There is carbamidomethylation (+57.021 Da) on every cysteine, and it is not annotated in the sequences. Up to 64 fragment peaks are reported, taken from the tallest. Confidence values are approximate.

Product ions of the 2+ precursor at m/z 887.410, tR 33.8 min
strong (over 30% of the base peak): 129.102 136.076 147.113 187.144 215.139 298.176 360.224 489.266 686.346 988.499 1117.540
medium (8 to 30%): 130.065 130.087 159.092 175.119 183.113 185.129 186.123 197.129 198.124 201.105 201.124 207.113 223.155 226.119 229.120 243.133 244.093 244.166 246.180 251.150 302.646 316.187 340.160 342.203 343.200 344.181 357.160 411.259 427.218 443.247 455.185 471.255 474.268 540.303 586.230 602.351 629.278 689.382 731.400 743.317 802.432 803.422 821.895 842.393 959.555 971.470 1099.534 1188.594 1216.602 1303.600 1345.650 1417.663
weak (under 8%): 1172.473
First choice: MPQNDAEWAELENVK - 99%
Modifications: none
Formula: C76H116N20O27S
Calculated monoisotopic mass: 1772.8039 Da
Matched intensity: 42%
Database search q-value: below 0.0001
Source protein: Innexin (inx, A0A087W211)
Location: 89-103
Observed mass: 1772.805 Da
Fragment annotation: [(129.102, "y1-H2O"), (130.087, "y1-NH3"), (147.113, "y1"), (159.092, "Imm-W"), (201.105, "a2"), (246.180, "y2"), (340.160, "int PQN"), (343.200, "y3-NH3"), (357.160, "b3"), (360.224, "y3"), (471.255, "y4-H2O"), (489.266, "y4"), (586.230, "b5"), (602.351, "y5"), (731.400, "y6"), (802.432, "y7"), (821.895, "y14 2+"), (971.470, "y8-NH3"), (988.499, "y8"), (1099.534, "y9-H2O"), (1117.540, "y9"), (1172.473, "b10"), (1188.594, "y10"), (1303.600, "y11"), (1417.663, "y12")]

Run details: The sample analysed here came from Echinococcus multilocularis. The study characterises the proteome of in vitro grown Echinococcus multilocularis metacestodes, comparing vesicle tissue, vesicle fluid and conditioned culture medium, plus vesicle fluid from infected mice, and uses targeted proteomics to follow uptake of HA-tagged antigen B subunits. Sample conditions: material: metacestode vesicle tissue; method: nanoLC C18, Q Exactive, data-dependent label-free. The proteins had been digested by trypsin. Fragment ions were generated by HCD.